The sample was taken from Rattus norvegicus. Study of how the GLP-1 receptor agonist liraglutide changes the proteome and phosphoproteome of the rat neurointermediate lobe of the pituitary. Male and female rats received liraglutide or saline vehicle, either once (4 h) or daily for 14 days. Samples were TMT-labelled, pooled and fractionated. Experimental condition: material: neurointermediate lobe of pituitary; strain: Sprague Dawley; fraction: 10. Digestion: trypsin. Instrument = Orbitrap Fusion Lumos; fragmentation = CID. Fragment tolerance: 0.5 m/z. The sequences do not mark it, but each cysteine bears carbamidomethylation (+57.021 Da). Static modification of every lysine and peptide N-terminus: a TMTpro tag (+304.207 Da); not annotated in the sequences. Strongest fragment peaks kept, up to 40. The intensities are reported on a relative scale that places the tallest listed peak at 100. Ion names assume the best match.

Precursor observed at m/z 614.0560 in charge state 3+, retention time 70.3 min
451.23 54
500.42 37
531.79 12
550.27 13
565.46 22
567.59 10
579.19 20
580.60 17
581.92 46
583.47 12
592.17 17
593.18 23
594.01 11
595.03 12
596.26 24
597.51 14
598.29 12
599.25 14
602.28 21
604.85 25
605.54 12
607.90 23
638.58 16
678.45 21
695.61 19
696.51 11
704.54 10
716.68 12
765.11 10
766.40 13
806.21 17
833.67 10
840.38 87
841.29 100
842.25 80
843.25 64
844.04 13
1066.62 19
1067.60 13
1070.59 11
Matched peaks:
y(1)	451.23
y(2)	565.46
y(3)	678.45
y(4)	841.29
b(3)^2	500.42
b(4)^2	581.92
b(5)^2	638.58
b(6)^2	695.61
Best hit: KYVYLNK
Chance of being right: 0.95
PTMs: only the fixed ones; Elemental formula: C69[13C]21H145N13[15N]6O20; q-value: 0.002; Protein match: Ectonucleotide pyrophosphatase/phosphodiesterase family member 1 (Enpp1, Q924C3); Location: 415-421; Protein's organism: Rattus norvegicus; Observed mass: 1839.146 Da